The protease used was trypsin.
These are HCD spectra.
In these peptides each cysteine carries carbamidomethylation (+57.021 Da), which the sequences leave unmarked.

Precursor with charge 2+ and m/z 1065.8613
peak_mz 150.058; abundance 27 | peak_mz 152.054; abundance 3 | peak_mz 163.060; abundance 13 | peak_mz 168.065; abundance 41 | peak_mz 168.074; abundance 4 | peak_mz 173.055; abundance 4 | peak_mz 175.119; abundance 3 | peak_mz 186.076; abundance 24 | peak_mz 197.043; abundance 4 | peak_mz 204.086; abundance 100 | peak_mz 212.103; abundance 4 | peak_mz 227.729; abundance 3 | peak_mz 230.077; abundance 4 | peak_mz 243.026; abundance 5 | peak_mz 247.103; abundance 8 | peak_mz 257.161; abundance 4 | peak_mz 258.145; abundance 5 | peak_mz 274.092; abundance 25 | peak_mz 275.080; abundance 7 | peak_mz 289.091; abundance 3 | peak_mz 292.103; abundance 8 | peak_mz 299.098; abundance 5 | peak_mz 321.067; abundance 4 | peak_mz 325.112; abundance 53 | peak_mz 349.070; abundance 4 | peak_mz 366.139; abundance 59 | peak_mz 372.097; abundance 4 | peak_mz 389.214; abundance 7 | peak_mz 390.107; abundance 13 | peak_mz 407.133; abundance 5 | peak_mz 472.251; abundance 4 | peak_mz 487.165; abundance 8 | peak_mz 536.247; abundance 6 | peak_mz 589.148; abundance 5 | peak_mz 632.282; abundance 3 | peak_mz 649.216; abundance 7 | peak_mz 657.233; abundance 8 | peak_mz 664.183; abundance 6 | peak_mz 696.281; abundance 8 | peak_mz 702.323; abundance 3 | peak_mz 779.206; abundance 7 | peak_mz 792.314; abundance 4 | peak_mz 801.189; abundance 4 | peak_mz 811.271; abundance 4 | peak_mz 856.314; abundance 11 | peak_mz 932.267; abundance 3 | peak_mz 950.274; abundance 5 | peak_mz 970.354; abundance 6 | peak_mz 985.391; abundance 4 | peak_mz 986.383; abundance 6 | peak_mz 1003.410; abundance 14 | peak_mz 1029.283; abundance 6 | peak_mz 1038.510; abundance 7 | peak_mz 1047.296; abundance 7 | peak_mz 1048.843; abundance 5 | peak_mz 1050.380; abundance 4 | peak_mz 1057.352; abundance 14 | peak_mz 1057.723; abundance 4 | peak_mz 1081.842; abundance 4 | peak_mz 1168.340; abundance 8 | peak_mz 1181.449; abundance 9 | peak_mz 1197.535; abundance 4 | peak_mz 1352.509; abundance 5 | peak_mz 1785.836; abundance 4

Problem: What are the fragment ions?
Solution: 173.055 -> b2; 230.077 -> b3; 257.161 -> y2-H2O; 258.145 -> y2-NH3; 275.080 -> internal GGC; 372.097 -> b4-H2O; 389.214 -> y3; 390.107 -> b4; 472.251 -> y4-CH4SO; 536.247 -> y4; 589.148 -> b6-H2O; 632.282 -> y5-CH4SO; 664.183 -> b7; 696.281 -> y5; 779.206 -> b8; 792.314 -> y6-CH4SO; 856.314 -> y6; 932.267 -> b10-H2O; 950.274 -> b10; 970.354 -> y7; 1003.410 -> y8-CH4SO; 1047.296 -> b11-NH3; 1050.380 -> y8-NH3; 1057.352 -> precursor-NH3 2+; 1181.449 -> y9; 1352.509 -> y11

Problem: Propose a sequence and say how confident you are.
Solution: DGGCCGGDGNNPNCCM(ox)NQK, probability 99%

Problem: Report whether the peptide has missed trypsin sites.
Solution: Missed sites: 0.

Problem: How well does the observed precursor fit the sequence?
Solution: We calculate m/z 1065.8612, so the error is +0.1 ppm.

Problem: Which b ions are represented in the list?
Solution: b2, b3, b4, b7, b8 and b10.